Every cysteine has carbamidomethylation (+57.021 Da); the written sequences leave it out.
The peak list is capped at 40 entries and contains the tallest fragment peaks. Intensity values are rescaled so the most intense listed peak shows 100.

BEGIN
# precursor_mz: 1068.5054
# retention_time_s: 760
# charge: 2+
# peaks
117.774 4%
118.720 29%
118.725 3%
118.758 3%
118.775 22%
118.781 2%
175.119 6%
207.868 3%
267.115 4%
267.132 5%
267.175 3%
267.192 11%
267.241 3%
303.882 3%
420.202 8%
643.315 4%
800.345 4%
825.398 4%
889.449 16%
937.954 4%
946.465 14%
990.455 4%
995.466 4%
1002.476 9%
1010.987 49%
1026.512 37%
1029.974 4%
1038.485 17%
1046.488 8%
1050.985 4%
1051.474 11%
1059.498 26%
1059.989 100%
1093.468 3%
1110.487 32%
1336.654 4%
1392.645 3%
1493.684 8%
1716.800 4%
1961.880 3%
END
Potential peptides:
* DENKRTHNDIIHNENMR: high, 99%
Molecular formula: C85H138N32O31S; Theoretical neutral mass: 2134.9926 Da; Mass error: +1.7 ppm; Backbone bonds with an ion: 11 of 16; Protein's organism: Homo sapiens
Matched peaks: 175.119 (y1), 420.202 (y3), 643.315 (b5), 800.345 (y6), 825.398 (y13++), 889.449 (y14++), 937.954 (y15-NH3++), 946.465 (y15++), 995.466 (b8), 1002.476 (y16-NH3++), 1010.987 (y16++), 1026.512 (y8), 1059.498 (p-H2O++), 1059.989 (p-NH3++), 1093.468 (b9-NH3), 1110.487 (b9), 1336.654 (b11), 1392.645 (y11), 1493.684 (y12), 1716.800 (b14), 1961.880 (b16)

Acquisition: Species of origin: Homo sapiens. Experimental condition: material: right atrium biopsy; clinical group: mitral valve regurgitation; fraction: 4. The peptides come from proteins digested with trypsin. MS2 spectra: HCD, acquired on Q Exactive.